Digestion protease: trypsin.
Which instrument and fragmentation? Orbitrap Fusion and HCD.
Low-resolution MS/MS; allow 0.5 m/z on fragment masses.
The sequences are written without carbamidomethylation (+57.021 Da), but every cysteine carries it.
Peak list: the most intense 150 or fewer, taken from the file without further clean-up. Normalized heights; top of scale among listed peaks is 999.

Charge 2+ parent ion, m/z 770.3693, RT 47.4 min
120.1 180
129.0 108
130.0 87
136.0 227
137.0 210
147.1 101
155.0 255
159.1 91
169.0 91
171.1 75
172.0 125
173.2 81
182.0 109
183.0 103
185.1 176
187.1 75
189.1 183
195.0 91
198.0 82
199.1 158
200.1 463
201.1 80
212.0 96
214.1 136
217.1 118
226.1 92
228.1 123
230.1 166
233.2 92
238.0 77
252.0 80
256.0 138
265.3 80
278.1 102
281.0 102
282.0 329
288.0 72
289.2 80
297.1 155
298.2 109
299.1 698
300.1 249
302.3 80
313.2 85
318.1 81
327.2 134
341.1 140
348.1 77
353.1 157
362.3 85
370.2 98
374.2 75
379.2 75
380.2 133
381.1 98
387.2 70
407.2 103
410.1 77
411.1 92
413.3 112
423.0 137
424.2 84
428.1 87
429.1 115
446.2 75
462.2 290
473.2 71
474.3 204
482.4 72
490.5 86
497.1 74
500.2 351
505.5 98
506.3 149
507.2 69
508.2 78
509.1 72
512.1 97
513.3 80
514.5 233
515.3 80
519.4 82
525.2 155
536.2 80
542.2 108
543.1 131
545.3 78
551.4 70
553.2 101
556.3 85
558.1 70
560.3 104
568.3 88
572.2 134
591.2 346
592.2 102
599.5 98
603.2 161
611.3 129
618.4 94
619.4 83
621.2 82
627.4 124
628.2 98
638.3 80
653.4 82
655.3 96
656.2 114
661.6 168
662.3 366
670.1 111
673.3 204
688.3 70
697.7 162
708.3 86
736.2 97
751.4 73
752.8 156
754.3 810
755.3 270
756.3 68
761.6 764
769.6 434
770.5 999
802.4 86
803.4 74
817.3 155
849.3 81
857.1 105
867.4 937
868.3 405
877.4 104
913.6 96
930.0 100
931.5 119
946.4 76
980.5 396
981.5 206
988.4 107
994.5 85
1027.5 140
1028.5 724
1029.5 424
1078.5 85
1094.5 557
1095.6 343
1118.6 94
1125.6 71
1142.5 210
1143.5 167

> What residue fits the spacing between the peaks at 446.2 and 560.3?
Measured gap 114.1 versus residue mass 114.0: a match to asparagine (N).

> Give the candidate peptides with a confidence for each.
DTTQNLLYENYR[Label:13C(6)15N(4)] - 99%

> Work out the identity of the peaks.
136.0: Y immonium
185.1: y1
189.1: a2
199.1: b2-H2O
217.1: b2
318.1: b3
348.1: y2
428.1: b4-H2O
429.1: b4-NH3
446.2: b4
462.2: y3
542.2: b5-H2O
543.1: b5-NH3
560.3: b5
591.2: y4
592.2: y4 iso1
655.3: b6-H2O
656.2: b6-NH3
662.3: y10++
673.3: b6
754.3: y5
755.3: y5 iso1
761.6: p-H2O++
867.4: y6
868.3: y6 iso1
980.5: y7
981.5: y7 iso1
1078.5: b9
1094.5: y8
1095.6: y8 iso1

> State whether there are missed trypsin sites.
Missed cleavages: none.

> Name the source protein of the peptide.
Seventh homolog of septin 1 (SHS1, Q07657), residues 322 to 333.

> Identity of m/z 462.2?
The peak at m/z 462.2 is assigned to y3, which represents the last 3 residues (NYR), charge 1+.

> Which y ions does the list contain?
y1, y2, y3, y4, y5, y6, y7, y8 and y10.